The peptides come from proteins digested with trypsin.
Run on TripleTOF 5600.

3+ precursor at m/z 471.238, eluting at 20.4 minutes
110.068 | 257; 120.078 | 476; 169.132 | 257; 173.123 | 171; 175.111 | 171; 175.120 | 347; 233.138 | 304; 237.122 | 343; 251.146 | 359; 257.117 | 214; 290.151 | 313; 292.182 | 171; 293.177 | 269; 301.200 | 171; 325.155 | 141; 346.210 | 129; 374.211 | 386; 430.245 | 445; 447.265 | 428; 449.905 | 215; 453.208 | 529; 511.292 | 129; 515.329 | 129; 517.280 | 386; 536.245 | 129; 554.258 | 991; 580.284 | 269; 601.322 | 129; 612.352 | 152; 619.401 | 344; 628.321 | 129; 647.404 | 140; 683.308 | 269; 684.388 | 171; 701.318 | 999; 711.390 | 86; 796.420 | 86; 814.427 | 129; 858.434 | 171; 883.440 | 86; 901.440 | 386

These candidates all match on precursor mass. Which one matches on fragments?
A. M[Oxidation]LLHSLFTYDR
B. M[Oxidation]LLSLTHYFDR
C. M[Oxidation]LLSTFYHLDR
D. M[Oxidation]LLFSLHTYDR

Which one? A, M[Oxidation]LLHSLFTYDR. The b and y ions that match come to 10 for A, 3 for B, 3 for C and 6 for D.

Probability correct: 99%
Ion assignments:
y5	701.318
y4	554.258
y3	453.208
Imm-F	120.078
b4-CH4SO	447.265
b3	374.211
y7	901.440
int(LH)	251.146
y1	175.120
y2	290.151
a2	233.138
b5-H2O	580.284
y5-H2O	683.308
p-CH4SO(3+)	449.905
b7	858.434
a3	346.210
y6	814.427
y4-H2O	536.245
b6	711.390
y6-H2O	796.420
y7-H2O	883.440